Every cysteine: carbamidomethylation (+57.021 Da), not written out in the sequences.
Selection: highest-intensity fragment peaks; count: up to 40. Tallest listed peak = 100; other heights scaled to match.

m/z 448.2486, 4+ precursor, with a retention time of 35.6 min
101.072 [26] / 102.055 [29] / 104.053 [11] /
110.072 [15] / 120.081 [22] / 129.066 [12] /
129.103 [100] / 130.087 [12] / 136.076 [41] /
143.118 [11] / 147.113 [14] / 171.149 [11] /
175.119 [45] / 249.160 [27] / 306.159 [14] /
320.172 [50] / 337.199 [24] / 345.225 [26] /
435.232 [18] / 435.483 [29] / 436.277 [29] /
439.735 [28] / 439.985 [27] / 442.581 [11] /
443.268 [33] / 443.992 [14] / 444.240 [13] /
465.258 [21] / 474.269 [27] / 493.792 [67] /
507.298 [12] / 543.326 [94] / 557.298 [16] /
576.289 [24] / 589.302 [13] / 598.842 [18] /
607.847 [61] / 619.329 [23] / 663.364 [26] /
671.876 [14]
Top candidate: RYQQEVDRIKEAVR, 0.99
Modifications: none
Precursor mass error: +3.2 ppm
Intensity explained: 55%
Cleavages seen: 9 of 13
Measured neutral mass: 1788.965 Da
Peak assignments: imm. Q at 101.072; imm. E at 102.055; imm. Y at 136.076; y1 at 175.119; b2 at 320.172; y3 at 345.225; y7++ at 436.277; precursor-NH3++++ at 443.992; precursor-NH3++++ 13C at 444.240; y4 at 474.269; y8++ at 493.792; y9++ at 543.326; b4 at 576.289; y10-H2O++ at 598.842; y10++ at 607.847; y11-NH3++ at 663.364; y11++ at 671.876

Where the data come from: The origin of the sample is Homo sapiens. The sample: strain: K562; material: cytoplasmic fraction; extract: total protein; method: nanoLC-MS/MS Q Exactive Plus, data-dependent; fraction: unfractionated. The digest was prepared with trypsin. Fragmentation: HCD.